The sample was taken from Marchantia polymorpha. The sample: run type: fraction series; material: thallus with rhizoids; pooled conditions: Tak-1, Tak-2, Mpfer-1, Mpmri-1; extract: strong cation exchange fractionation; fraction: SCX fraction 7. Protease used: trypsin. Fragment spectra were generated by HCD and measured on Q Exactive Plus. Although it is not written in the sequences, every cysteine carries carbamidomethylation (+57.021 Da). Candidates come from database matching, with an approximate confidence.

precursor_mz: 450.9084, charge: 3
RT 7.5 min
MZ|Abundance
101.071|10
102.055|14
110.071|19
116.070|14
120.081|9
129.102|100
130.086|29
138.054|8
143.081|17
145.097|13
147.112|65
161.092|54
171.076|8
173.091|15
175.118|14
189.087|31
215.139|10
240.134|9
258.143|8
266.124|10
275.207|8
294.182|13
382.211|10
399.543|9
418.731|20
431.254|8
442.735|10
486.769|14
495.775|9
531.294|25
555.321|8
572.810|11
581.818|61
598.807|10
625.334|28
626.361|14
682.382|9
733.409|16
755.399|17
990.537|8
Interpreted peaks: y1 +K = 147.11 | y2 +K = 275.21 | y6 = 733.41 | y7 2+ +K = 431.25 | y8 +E = 990.54 | y8 2+ = 495.78 | y9 2+ +A = 531.29 | y10 2+ +T = 581.82 | y11 2+ +S = 625.33 | b2 +TS = 189.09 | y1-H2O = 129.10 | y1-NH3 = 130.09 | y8-H2O 2+ = 486.77 | y10-H2O 2+ = 572.81 | b2-H2O = 171.08 | a2 = 161.09 | int TA-CO = 145.10 | int TA = 173.09 | int EK-H2O = 240.13 | int EK = 258.14 | Imm-E = 102.06
Candidate sequences:
1) TSTAEKEESLKK, probability 0.99
Mass error: -0.3 ppm
Cleavages seen: 8 of 11
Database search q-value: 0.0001
Order taken from the database: E7-L10